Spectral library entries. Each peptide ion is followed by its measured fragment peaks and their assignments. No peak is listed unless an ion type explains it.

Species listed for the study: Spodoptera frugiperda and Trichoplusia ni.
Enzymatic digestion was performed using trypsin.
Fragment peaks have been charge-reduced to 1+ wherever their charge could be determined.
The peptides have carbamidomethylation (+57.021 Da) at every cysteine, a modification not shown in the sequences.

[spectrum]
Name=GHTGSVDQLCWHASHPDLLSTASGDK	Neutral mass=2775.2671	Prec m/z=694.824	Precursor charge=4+
|m/e|I(rel)|annotation|
|:---|:---|:---|
|110.072|822|imm H|
|129.102|253|y1-H2O|
|130.086|167|y1-NH3|
|133.043|110|imm C(cam)|
|147.113|247|y1|
|159.092|383|imm W|
|167.093|280|a2|
|185.092|92|internal PD-CO|
|195.088|999|b2|
|213.087|343|internal PD|
|244.093|90|internal DQ|
|278.127|132|b3-H2O|
|296.135|269|b3|
|319.161|130|y3|
|326.170|202|internal PDL|
|406.192|252|y4|
|477.230|101|y5|
|539.258|97|b6|
|578.281|122|y6|
|654.281|134|b7|
|778.393|154|y8|
|782.337|96|b8|
|891.482|162|y9|
|895.420|96|b9|
|1006.506|107|y10|
|1103.562|387|y11|
|1150.523|159|b21(2+)|
|1867.789|164|b17-H2O|
|1881.858|118|y17|
Est. probability: 99%